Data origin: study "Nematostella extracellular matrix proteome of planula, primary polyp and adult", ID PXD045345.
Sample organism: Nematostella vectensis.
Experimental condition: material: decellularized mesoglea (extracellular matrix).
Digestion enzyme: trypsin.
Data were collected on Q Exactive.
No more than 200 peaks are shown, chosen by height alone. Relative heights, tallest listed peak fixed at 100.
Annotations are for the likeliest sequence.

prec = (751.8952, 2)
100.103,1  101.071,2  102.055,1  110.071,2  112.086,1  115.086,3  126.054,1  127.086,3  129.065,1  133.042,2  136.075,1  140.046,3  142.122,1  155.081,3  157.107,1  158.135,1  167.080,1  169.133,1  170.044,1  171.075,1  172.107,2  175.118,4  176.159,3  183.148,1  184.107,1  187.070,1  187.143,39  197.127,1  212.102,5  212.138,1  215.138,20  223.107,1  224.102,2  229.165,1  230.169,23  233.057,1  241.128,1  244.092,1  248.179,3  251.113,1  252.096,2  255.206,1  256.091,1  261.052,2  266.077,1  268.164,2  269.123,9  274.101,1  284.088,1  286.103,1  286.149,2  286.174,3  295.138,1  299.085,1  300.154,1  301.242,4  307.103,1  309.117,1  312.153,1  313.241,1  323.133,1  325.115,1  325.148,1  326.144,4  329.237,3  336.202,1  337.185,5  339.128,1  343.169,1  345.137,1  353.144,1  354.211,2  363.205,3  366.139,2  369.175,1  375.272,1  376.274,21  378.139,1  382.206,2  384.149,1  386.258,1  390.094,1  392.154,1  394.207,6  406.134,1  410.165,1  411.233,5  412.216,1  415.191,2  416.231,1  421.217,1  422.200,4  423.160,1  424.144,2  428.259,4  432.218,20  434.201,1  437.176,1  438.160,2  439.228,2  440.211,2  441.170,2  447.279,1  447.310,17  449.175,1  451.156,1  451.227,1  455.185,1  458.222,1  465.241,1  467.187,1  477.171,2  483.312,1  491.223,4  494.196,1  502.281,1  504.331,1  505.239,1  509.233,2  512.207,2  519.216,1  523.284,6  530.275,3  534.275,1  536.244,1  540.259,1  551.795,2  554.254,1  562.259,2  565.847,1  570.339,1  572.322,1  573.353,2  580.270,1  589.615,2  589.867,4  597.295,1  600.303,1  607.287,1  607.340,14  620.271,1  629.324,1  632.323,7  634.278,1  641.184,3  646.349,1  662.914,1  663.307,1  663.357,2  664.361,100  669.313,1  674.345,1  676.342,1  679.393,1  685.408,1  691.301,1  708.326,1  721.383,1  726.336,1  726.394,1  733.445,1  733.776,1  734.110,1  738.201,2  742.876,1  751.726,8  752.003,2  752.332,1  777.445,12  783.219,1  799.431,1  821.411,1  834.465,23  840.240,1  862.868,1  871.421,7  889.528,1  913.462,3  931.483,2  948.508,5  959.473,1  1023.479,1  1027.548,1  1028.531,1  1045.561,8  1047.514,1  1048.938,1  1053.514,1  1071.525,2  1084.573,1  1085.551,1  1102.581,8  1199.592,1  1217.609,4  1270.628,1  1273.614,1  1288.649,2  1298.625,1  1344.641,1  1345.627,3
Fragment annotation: y1 376.274, y2 447.310, y3 607.340, y4 664.361, y5 777.445, y6 834.465, y7 948.508, y8 1045.561, y8^2+ 523.284, y9 1102.581, y9^2+ 551.795, y10 1217.609, y11 1288.649, b2 215.138, b3 286.174, b5 458.222, b7 669.313, b8 726.336, y4-H2O 646.349, y7-NH3 931.483, y8-NH3 1028.531, y9-NH3 1085.551, y10-H2O 1199.592, y10-H2O^2+ 600.303, y11-H2O 1270.628, b2-H2O 197.127, b3-H2O 268.164, b5-H2O 440.211, b8-H2O 708.326, b9-H2O 821.411, a2 187.143, internal GP-CO 127.086, internal GP 155.081, internal PN-CO 184.107, internal AD 187.070, internal PN 212.102, internal ADG 244.092, internal GPN 269.123, internal LAD 300.154, internal GPNG 326.144, internal PNGI 382.206, internal DGPN 384.149, internal PNGIG 439.228, imm. C(cam) 133.042, whole tag 230.169
Peptide: TLADGPNGIGC[Carbamidomethyl]AK[TMT6plex] (prob. 99%)
Modified residues: carbamidomethylation on C11 and a TMT 6/10/11-plex tag on K13; Formula: C60[13C]4H108N17[15N]O21S; Monoisotopic mass: 1501.7762 Da; Error: -0.2 ppm; Backbone bonds with an ion: 11 of 12; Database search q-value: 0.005; Protein's organism: Nematostella vectensis; Order taken from the database: T1-L2